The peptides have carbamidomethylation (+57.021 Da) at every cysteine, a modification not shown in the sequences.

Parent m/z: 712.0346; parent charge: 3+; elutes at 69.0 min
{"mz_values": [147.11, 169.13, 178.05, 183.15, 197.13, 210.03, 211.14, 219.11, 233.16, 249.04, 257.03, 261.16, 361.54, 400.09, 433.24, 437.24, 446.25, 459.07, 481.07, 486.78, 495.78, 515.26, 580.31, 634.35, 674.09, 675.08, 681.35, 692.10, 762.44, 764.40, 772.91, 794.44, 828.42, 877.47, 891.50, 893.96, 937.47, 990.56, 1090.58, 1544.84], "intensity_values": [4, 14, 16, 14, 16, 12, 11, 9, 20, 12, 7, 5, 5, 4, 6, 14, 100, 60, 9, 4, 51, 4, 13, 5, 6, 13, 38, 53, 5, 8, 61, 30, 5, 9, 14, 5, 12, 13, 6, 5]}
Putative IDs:
- FLSGGQPGTAQNVDKSTSLAR (90%)
Modified residues: none | Precursor mass error: +0.2 ppm | Cleavages seen: 7 of 20 | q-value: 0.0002 | Neutral mass: 2133.082 Da | Residues whose order the peaks leave open: F1-L2, G4-Q6, P7-Q11, N12-V13, S16-R21
Ions assigned: 772.91 (y15++); 233.16 (a2); 937.47 (y19++); 877.47 (y8); 764.40 (y15-NH3++); 1090.58 (y10); 261.16 (b2); 762.44 (y7); 634.35 (y6); 893.96 (y18++); 828.42 (y16-NH3++)

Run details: The specimen is from Arabidopsis thaliana. Experimental condition: material: flowers, immunoprecipitated. The peptides come from proteins digested with trypsin. Instrument | Q Exactive.